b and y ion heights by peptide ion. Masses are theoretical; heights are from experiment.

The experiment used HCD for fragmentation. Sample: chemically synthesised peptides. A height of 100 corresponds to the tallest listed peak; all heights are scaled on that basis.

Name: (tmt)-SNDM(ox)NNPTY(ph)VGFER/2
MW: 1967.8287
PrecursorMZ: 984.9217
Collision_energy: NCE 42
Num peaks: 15
175.119 71 y1
304.162 16 y2
317.202 27 b1
431.245 22 b2
451.230 9 y3
508.251 29 y4
546.272 100 b3
607.320 19 y5
693.307 4 b4
807.350 5 b5
850.349 9 y6
921.393 9 b6
1048.450 23 y8
1162.493 7 y9
1276.536 3 y10

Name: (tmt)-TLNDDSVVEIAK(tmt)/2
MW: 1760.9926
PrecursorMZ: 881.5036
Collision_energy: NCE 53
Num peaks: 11
331.218 100 b1
376.276 25 y1
444.302 27 b2
447.313 20 y2
558.345 15 b3
560.397 5 y3
673.372 24 b4
689.440 2 y4
788.399 50 b5
875.431 20 b6
974.499 5 b7

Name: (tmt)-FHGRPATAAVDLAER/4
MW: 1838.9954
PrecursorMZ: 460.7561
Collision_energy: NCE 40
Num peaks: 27
175.119 75 y1
244.645 2 y4++
257.652 2 b2++
299.175 2 b6+++
304.162 21 y2
332.857 3 b7+++
356.536 1 b8+++
364.214 16 b4++
375.199 81 y3
377.239 13 b1
412.740 1 b5++
413.238 1 b10+++
448.259 11 b6++
488.283 69 y4
498.782 45 b7++
514.298 6 b2
534.301 100 b8++
569.820 60 b9++
571.319 3 b3
603.310 65 y5
619.354 5 b10++
676.867 19 b11++
702.378 7 y6
727.420 2 b4
773.415 1 y7
1067.595 2 b8
1138.632 1 b9

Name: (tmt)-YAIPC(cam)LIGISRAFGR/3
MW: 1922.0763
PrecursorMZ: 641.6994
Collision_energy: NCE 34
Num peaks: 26
175.119 27 y1
232.140 5 y2
303.677 2 y5++
347.193 3 y6++
379.209 3 y3
393.234 24 b1
432.246 6 y8++
450.246 16 y4
464.271 29 b2
488.788 8 y9++
545.330 10 y10++
577.355 100 b3
606.347 5 y5
625.345 2 y11++
673.872 74 y12++
693.379 4 y6
730.414 12 y13++
737.426 10 b11++
765.932 45 y14++
772.945 4 b12++
834.438 33 b5
846.479 62 b13++
863.485 10 y8
874.990 24 b14++
947.522 22 b6
1060.606 3 b7

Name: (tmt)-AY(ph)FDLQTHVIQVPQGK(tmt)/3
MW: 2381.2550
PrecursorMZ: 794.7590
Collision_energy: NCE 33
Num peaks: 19
329.708 4 y4++
376.276 5 y1
433.297 6 y2
561.356 3 y3
617.877 3 y9++
643.294 45 b8++
658.409 100 y4
692.829 41 b9++
749.371 28 b10++
757.477 16 y5
806.332 11 b4
813.400 44 b11++
862.934 22 b12++
885.536 12 y6
919.416 3 b5
998.620 18 y7
1047.475 6 b6
1097.688 4 y8
1148.523 4 b7

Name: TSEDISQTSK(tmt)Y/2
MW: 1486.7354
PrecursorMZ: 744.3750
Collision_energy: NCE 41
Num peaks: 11
182.081 5 y1
189.087 65 b2
318.130 11 b3
433.157 62 b4
539.339 37 y2
626.371 68 y3
727.419 80 y4
855.477 29 y5
942.509 100 y6
1055.593 10 y7
1170.620 7 y8

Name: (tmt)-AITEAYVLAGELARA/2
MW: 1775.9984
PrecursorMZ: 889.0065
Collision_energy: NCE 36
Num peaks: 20
301.207 100 b1
317.193 5 y3
414.291 38 b2
430.277 14 y4
515.339 19 b3
616.341 5 y6
644.382 29 b4
687.378 19 y7
715.419 24 b5
800.462 14 y8
844.483 5 b14++
878.482 24 b6
899.531 5 y9
977.551 19 b7
1062.594 14 y10
1090.635 14 b8
1133.631 14 y11
1262.674 5 y12
1363.722 24 y13
1476.806 14 y14

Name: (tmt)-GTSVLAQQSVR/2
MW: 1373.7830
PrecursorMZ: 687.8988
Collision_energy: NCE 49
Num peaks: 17
175.119 90 y1
274.187 16 y2
287.192 24 b1
361.219 11 y3
388.239 23 b2
401.233 2 y7++
475.271 80 b3
489.278 6 y4
574.340 100 b4
617.337 4 y5
687.424 56 b5
758.461 22 b6
801.458 5 y7
886.520 5 b7
900.526 2 y8
987.558 3 y9
1014.578 1 b8

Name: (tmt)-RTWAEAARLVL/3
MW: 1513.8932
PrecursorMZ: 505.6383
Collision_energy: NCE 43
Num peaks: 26
132.102 30 y1
193.639 30 b1++
231.170 21 y2
244.163 23 b2++
337.203 16 b3++
344.254 21 y3
372.721 16 b4++
386.271 14 b1
437.243 100 b5++
472.761 98 b6++
487.319 7 b2
500.355 9 y4
508.280 81 b7++
565.322 23 y10++
571.393 35 y5
586.330 7 b8++
642.430 86 y6
673.398 5 b3
744.435 5 b4
771.472 60 y7
842.509 44 y8
873.478 12 b5
944.515 5 b6
1015.552 9 b7
1028.589 14 y9
1129.636 9 y10

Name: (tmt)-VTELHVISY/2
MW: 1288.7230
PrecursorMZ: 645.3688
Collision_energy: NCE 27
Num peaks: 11
269.113 3 y2
382.197 2 y3
405.240 100 b5++
454.774 85 b6++
511.316 35 b7++
554.832 20 b8++
559.329 6 b3
618.325 1 y5
672.413 20 b4
809.472 11 b5
908.540 6 b6

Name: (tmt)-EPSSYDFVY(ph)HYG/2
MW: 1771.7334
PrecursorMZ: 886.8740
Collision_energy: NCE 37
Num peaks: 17
239.103 7 y2
359.213 100 b1
376.162 44 y3
456.266 5 b2
543.298 19 b3
619.191 26 y4
630.330 24 b4
718.260 4 y5
767.826 3 b10++
793.393 9 b5
865.328 5 y6
908.420 100 b6
1055.488 61 b7
1143.418 2 y8
1154.557 37 b8
1397.586 22 b9
1414.535 4 y11

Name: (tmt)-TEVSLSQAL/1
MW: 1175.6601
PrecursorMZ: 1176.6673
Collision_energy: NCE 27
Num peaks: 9
331.218 10 b1
418.230 1 y4
460.260 37 b2
559.329 62 b3
646.361 55 b4
759.445 85 b5
846.477 69 b6
974.536 84 b7
1045.573 100 b8

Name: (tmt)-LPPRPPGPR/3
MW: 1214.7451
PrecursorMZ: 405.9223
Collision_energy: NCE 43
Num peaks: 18
175.119 18 y1
213.627 4 y4++
262.153 7 y5++
272.172 4 y2
329.193 7 y3
340.204 2 y6++
343.254 100 b1
347.234 12 b4++
388.730 7 y7++
395.760 4 b5++
426.246 34 y4
437.256 29 y8++
440.307 5 b2
472.798 10 b7++
521.324 1 b8++
523.299 42 y5
776.453 2 y7
873.505 2 y8